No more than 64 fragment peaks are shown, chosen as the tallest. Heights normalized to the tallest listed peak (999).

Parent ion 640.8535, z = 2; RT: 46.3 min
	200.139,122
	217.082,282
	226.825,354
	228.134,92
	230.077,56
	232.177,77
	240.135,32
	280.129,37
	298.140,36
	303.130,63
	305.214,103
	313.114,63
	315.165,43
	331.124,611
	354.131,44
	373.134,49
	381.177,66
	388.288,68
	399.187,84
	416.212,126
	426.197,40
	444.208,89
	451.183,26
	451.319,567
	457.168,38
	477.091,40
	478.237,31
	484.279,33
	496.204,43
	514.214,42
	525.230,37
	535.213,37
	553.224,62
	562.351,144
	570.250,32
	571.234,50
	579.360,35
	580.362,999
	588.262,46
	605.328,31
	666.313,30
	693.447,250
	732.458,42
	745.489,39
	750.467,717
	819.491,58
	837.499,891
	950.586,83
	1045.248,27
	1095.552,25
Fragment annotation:
m/z 200.139: int(NL-28)
m/z 217.082: b2
m/z 228.134: int(NL)
m/z 230.077: int(DN)
m/z 303.130: a3
m/z 305.214: whole tag
m/z 313.114: b3-18
m/z 315.165: int(NLS)
m/z 331.124: b3
m/z 416.212: a4
m/z 426.197: b4-18
m/z 444.208: b4
m/z 451.319: y1
m/z 514.214: b5-17
m/z 562.351: y2-18
m/z 570.250: b6-18
m/z 571.234: b6-17
m/z 580.362: y2
m/z 588.262: b6
m/z 693.447: y3
m/z 732.458: y4-18
m/z 750.467: y4
m/z 819.491: y5-18
m/z 837.499: y5
m/z 950.586: y6
Rank 1: TDNLSGIEK[+304.2071] - 0.99
Modifications: a TMTpro tag on K9; Chemical formula: C48[13C]7H94N12[15N]2O20; Share of listed intensity explained: 80%; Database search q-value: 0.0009; Protein: Phospholipase D family protein (Bd1516, Q6MMV7); Location: 294-302; Protein's organism: Bdellovibrio bacteriovorus; Measured neutral mass: 1279.692 Da; Order not fixed by the main ion series: T1-D2

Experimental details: enzyme=trypsin. The experiment used Orbitrap Fusion Lumos as its mass spectrometer.